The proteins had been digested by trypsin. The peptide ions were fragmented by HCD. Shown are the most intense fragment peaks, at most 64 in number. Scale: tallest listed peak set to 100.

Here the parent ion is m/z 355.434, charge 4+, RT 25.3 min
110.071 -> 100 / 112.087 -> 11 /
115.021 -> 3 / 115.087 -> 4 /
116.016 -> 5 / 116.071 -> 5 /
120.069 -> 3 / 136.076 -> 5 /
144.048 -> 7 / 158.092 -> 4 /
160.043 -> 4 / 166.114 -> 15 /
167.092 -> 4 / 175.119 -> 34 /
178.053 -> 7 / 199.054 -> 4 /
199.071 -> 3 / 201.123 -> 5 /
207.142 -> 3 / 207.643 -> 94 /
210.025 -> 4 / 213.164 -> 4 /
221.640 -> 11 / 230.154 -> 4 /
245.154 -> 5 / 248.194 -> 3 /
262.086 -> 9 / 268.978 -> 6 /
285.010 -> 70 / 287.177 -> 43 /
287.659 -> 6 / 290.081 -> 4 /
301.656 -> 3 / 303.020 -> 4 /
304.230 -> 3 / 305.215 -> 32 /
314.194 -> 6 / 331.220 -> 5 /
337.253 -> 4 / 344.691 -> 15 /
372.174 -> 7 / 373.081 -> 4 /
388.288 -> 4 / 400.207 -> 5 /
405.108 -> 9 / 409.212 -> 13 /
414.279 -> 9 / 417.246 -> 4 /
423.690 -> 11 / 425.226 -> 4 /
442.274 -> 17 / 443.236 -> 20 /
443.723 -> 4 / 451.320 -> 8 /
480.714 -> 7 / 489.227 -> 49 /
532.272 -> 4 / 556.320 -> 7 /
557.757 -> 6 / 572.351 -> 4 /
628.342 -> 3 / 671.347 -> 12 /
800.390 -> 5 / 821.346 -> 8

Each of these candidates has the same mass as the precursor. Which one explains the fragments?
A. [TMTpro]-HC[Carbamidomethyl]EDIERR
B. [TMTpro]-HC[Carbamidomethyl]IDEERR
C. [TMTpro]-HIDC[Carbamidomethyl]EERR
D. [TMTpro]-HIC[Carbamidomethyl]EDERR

A fits best.

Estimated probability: 0.99
Fragment ions: imm(H) (110.071), y(7)^2 (489.227), y(4)^2 (287.177), y(1) (175.119), tag ion (305.215), y(3)-NH3 (443.236), b(1) (442.274), y(2)^2 (166.114), y(5)^2 (344.691), y(6)^2 (409.212), y(5)-NH3 (671.347), b(1)^2 (221.640), imm(R-NH3) (112.087), b(4)^2 (423.690), int. C[Carbamidomethyl]ED (405.108), a(1) (414.279), int. C[Carbamidomethyl]E-CO (262.086), y(7)-NH3^2 (480.714), y(4)-NH3 (556.320), y(2)-NH3 (314.194), y(6)-H2O^2 (400.207), y(6)-NH3 (800.390), y(2) (331.220), int. C[Carbamidomethyl]E (290.081), y(1)-NH3 (158.092), b(2)^2 (301.656)